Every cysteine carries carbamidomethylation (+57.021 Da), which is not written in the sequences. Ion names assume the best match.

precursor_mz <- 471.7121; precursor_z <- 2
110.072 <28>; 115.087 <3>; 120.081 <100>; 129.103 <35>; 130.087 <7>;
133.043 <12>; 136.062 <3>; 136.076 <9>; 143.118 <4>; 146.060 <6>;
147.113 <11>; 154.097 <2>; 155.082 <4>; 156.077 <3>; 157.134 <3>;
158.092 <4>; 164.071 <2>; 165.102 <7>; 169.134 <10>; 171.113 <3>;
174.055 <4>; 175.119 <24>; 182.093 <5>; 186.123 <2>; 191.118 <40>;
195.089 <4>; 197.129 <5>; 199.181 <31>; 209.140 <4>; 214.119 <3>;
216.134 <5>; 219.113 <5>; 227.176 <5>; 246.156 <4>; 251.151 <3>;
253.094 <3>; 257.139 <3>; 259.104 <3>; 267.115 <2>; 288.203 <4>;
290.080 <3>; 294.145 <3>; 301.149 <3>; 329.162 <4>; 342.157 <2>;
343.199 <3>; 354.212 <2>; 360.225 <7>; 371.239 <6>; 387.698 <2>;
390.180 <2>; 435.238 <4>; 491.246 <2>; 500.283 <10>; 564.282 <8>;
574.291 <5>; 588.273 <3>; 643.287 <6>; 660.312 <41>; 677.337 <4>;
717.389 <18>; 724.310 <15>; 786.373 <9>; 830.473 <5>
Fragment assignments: y1 175.119, y2 288.203, y3 435.238, y4 564.282, y5 724.310, b2 219.113, y1-NH3 158.092, y3-CH4SO 371.239, y4-CH4SO 500.283, y5-CH4SO 660.312, a2 191.118, imm. F 120.081, imm. C(cam) 133.043
Proposed peptides:
* AFCEM[Oxidation]LR	confident, 98%
Modified residues: oxidation on M5
Formula: C39H63N11O12S2
Calculated monoisotopic mass: 941.4099 Da
Precursor error: -0.3 ppm
Intensity explained: 47%

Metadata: The study's record names Spodoptera frugiperda and Trichoplusia ni. The sample was digested using trypsin. The peak lists were processed by MaxQuant, which moves fragments of known charge to their 1+ m/z.